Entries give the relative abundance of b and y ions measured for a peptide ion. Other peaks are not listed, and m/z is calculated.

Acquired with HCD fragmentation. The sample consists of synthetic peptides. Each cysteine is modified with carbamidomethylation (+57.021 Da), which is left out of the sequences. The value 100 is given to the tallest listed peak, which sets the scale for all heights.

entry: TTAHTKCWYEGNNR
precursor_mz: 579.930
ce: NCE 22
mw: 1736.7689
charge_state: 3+
               MZ RelativeIntensity               ion
=====================================================
          203.103                20                b2
          376.670                 9              y6++
          400.690                10              b7++
          403.205                 3                y3
          411.199                11                b4
          460.226                59                y4
          469.709                 5              y7++
          493.729                36              b8++
          512.246                10                b5
          549.725                17              y8++
          575.261                85              b9++
          589.269               100                y5
          613.772                 5              y9++
          639.782                50             b10++
          664.296                52             y10++
          732.826                58             y11++
          752.332                52                y6
          768.344                77             y12++
          782.336                 9             b13++
          800.372                 4                b7
          818.868                 3             y13++
          938.411                10                y7
          986.451                 4                b8
$$$$

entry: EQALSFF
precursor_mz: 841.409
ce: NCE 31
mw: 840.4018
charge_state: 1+
               MZ RelativeIntensity               ion
=====================================================
          166.086                 2                y1
          258.108                34                b2
          313.155                23                y2
          329.146               100                b3
          400.187                 4                y3
          442.230                22                b4
          513.271                 8                y4
          529.262                21                b5
          584.308                 6                y5
          676.330                16                b6
$$$$

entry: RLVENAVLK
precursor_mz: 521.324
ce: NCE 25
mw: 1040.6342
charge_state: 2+
               MZ RelativeIntensity               ion
=====================================================
          147.113                52                y1
          260.197                66                y2
          270.192                 1                b2
          306.677                 2              b5++
          342.195                20              b6++
          359.265                 5                y3
          369.261                 1                b3
          391.730                17              b7++
          430.302                 2                y4
          448.272                 5              b8++
          498.303                 9                b4
          544.345                 6                y5
          612.346                 9                b5
          673.388                 1                y6
          683.383                42                b6
          772.456                 1                y7
          782.452               100                b7
          885.540                 4                y8
          895.536                55                b8
$$$$

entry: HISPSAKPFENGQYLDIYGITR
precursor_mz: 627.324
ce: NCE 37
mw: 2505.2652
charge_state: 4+
               MZ RelativeIntensity               ion
=====================================================
          175.119                16                y1
          251.150                67                b2
          276.167                 9                y2
          305.171                 5              y5++
          338.182                20                b3
          389.251                 9                y3
          403.540                 2            b11+++
          422.547                 3            b12+++
          435.235                 2                b4
          446.272                80                y4
          483.264                 3              b9++
          519.588                 1            b14+++
          522.267                 4                b5
          547.785                 7             b10++
          557.283                 1            b15+++
          593.304                16                b6
          604.807                 4             b11++
          609.336               100                y5
          633.317                 9             b12++
          633.320                 9            b17+++
          697.347                20             b13++
          721.399                 7                b7
          722.420                36                y6
          771.383                 2             y13++
          778.878                 8             b14++
          835.420                 1             b15++
          837.446                65                y7
          892.934                 8             b16++
          893.444                11             y15++
          949.476                 1             b17++
          950.531                15                y8
         1094.563                 3               b10
         1113.594                 7                y9
         1208.606                 1               b11
         1265.627                 1               b12
         1393.686                 1               b13
$$$$

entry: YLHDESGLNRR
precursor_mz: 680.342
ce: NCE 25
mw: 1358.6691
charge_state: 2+
               MZ RelativeIntensity               ion
=====================================================
          175.119                39                y1
          414.214                23                b3
          416.225                55              y7++
          473.739                19              y8++
          529.241                89                b4
          542.268                64              y9++
          598.810                10             y10++
          615.369                 3                y5
          658.283                37                b5
          702.401                39                y6
          745.315                 3                b6
          831.443               100                y7
          946.470                10                y8
         1185.565                27               b10
$$$$

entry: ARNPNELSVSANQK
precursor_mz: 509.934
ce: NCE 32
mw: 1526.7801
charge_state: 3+
               MZ RelativeIntensity               ion
=====================================================
          147.113                 2                y1
          220.124                 1              b4++
          228.146                 4                b2
          274.145                 3              y5++
          275.171                 8                y2
          277.146                12              b5++
          323.680                 3              y6++
          341.667                25              b6++
          342.188                20                b3
          367.196                 5              y7++
          389.214                20                y3
          398.209                 5              b7++
          439.241                 2                b4
          441.725                 7              b8++
          460.251                24                y4
          491.259                 1              b9++
          534.775                 1             b10++
          547.283                97                y5
          553.284                28                b5
          646.352                36                y6
          682.327               100                b6
          733.384                87                y7
          795.411                14                b7
          846.468                10                y8
          882.443                14                b8
          975.511                 2                y9
          981.511                 1                b9
$$$$

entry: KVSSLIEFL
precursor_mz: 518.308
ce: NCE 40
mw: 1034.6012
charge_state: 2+
               MZ RelativeIntensity               ion
=====================================================
          132.102               100                y1
          228.171                 6                b2
          279.170                90                y2
          315.203                 9                b3
          402.235                 7                b4
          408.213                 2                y3
          515.319                63                b5
          628.403                42                b6
          634.381                 2                y5
          721.413                 3                y6
          757.445                44                b7
          904.514                 5                b8
$$$$

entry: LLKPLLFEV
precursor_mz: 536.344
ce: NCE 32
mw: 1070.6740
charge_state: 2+
               MZ RelativeIntensity               ion
=====================================================
          118.086                58                y1
          227.175                28                b2
          247.129                20                y2
          339.749                 5              b6++
          355.270                 5                b3
          394.197                11                y3
          413.283                 6              b7++
          452.323                42                b4
          477.805                 4              b8++
          565.407                23                b5
          678.491               100                b6
          717.418                24                y6
          825.560                70                b7
          845.513                72                y7
          954.602                35                b8
          958.597                12                y8
$$$$

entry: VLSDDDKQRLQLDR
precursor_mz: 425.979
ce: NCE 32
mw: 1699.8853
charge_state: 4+
               MZ RelativeIntensity               ion
=====================================================
          175.119                42                y1
          213.160                 9                b2
          290.146                 3                y2
          300.192                 1                b3
          352.881                 6             y8+++
          391.223                19             y9+++
          400.741                13              y6++
          403.230                 7                y3
          429.565                24            y10+++
          464.770                44              y7++
          467.908                27            y11+++
          496.918               100            y12+++
          528.817                58              y8++
          531.289                 6                y4
          534.613                18            y13+++
          586.331                42              y9++
          643.844                57             y10++
          649.839                 1             b11++
          701.358                45             y11++
          744.874                70             y12++
$$$$

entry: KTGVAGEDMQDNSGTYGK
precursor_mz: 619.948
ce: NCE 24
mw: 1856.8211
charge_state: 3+
               MZ RelativeIntensity               ion
=====================================================
          147.113                 4                y1
          204.134                26                y2
          230.150                 2                b2
          287.171                 1                b3
          322.174                 1              b7++
          363.674                 5              y7++
          367.198                19                y3
          379.688                11              b8++
          386.240                19                b4
          421.188                 7              y8++
          445.208                12              b9++
          457.277                18                b5
          485.217                28              y9++
          509.237                22             b10++
          514.298                 6                b6
          525.267                33                y5
          550.737                11             y10++
          566.751                24             b11++
          612.299                33                y6
          623.772                10             b12++
          643.341                20                b7
          667.288                19             b13++
          672.772                 1             y12++
          695.799                 1             b14++
          701.283                 5             y13++
          726.342                38                y7
          736.802                 8             y14++
          746.323                 5             b15++
          758.368                79                b8
          814.846                 1             y16++
          827.854                 3             b16++
          841.369               100                y8
          856.365                 1             b17++
          865.370                 1             y17++
          889.408                43                b9
          969.427                35                y9
         1017.467                10               b10
         1100.468                 3               y10
         1132.494                 5               b11
         1215.495                 1               y11
$$$$

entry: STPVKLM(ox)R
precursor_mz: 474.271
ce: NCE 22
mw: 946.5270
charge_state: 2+
               MZ RelativeIntensity               ion
=====================================================
          175.119                 1                y1
          189.087                 8                b2
          286.140                 1                b3
          322.154                 1                y2
          380.231               100              y6++
          385.208                 1                b4
          430.755                 2              y7++
          435.238                 3                y3
          513.303                 1                b5
          563.333                 4                y4
          626.387                 1                b6
          662.402                 1                y5
          759.455                14                y6
          773.423                 1                b7
$$$$

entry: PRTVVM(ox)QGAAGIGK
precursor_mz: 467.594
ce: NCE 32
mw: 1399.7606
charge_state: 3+
               MZ RelativeIntensity               ion
=====================================================
          147.113                20                y1
          204.134                54                y2
          227.642                10              b4++
          254.161                 6                b2
          277.176                16              b5++
          287.171                 3              y7++
          317.218                 9                y3
          350.694                31              b6++
          351.201                 9              y8++
          355.209                 8                b3
          374.240                24                y4
          414.723                 7              b7++
          424.718                 8              y9++
          443.234                14              b8++
          445.277                34                y5
          454.277                59                b4
          478.753                 3              b9++
          516.314                24                y6
          542.782                 4             b11++
          553.346               100                b5
          573.336                67                y7
          700.381                31                b6
          701.394                26                y8
          848.429                 6                y9
         1084.557                 4               b11
$$$$